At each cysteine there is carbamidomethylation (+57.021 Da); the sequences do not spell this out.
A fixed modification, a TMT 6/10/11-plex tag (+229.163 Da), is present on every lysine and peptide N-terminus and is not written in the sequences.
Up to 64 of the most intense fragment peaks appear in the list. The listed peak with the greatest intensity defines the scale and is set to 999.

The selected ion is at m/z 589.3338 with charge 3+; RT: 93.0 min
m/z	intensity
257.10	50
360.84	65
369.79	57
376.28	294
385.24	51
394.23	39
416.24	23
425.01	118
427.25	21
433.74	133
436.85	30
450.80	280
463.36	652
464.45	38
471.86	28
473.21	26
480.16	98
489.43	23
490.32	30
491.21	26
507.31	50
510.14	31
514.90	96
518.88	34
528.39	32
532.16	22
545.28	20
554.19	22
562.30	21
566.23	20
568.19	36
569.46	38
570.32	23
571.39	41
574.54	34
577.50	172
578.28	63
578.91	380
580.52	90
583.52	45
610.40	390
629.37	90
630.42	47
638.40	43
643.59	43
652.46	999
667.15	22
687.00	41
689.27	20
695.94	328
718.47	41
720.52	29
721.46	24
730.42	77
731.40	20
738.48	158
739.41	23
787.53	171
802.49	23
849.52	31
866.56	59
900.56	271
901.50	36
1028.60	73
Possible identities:
1) DGNITGIQQFSK (almost certain)
Modifications: only the fixed ones
Chemical formula: C72[13C]8H130N18[15N]2O24
Theoretical neutral mass: 1764.9776 Da
Backbone bonds with an ion: 8 of 11
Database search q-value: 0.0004
Peak identities: y(1) = 376.28; b(6) 2+ = 394.23; y(5) 2+ = 433.74; b(7) 2+ = 450.80; y(2) = 463.36; y(2) 13C = 464.45; y(6) 2+ = 490.32; b(8) 2+ = 514.90; y(7) 2+ = 518.88; y(8) 2+ = 569.46; b(9) 2+ = 578.91; y(3) = 610.40; b(4) = 629.37; b(4) 13C = 630.42; b(10) 2+ = 652.46; b(11) 2+ = 695.94; b(5) = 730.42; b(5) 13C = 731.40; y(4) = 738.48; y(4) 13C = 739.41; b(6) = 787.53; y(5)-NH3 = 849.52; y(5) = 866.56; b(7) = 900.56; b(7) 13C = 901.50; b(8) = 1028.60

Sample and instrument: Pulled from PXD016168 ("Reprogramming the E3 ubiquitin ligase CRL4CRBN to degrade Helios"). Organism: Homo sapiens. Proteins were proteolysed with trypsin. These are CID spectra acquired on Orbitrap Fusion Lumos. Fragment m/z values are accurate only to about 0.5.